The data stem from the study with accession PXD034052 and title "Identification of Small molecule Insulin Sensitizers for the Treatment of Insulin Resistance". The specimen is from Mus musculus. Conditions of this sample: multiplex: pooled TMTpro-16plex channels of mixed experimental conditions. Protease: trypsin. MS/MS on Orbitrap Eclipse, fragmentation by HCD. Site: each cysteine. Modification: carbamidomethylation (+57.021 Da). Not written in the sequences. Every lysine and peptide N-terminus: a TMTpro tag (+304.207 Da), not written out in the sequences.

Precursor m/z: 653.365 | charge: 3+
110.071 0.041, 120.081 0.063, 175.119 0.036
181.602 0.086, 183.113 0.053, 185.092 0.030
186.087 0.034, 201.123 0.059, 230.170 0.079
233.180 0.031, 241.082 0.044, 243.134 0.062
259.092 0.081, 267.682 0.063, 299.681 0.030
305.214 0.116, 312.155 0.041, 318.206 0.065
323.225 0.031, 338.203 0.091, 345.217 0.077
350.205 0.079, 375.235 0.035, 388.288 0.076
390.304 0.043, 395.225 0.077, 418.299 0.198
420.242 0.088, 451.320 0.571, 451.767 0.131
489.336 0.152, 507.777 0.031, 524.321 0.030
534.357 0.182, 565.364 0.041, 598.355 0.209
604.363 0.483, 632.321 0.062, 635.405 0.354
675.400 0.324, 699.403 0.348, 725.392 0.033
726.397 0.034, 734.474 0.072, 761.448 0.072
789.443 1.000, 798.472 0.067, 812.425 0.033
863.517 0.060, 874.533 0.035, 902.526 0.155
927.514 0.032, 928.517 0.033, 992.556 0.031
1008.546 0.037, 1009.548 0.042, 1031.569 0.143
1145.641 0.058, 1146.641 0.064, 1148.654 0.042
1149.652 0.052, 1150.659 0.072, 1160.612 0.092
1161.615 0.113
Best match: LADANLEEVTM(ox)K, probability 99%
Calculated mass: 1957.0687 Da | Matched intensity: 77% | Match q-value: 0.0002 | Termini: one end was not made by the enzyme
Assigned peaks:
mz,ion
451.320,y1
598.355,y2
299.681,y2++
699.403,y3
350.205,y3++
798.472,y4
927.514,y5
418.299,b1
489.336,b2
604.363,b3
675.400,b4
789.443,b5
902.526,b6
1031.569,b7
1160.612,b8
534.357,y2-CH4SO
267.682,y2-CH4SO++
635.405,y3-CH4SO
318.206,y3-CH4SO++
734.474,y4-CH4SO
863.517,y5-CH4SO
992.556,y6-CH4SO
390.304,a1
761.448,a5
874.533,a6
183.113,int VT-H2O
186.087,int AN
201.123,int VT
241.082,int EE-H2O
243.134,int LE
259.092,int EE
305.214,whole tag
928.517,y5 13C
1161.615,b8 13C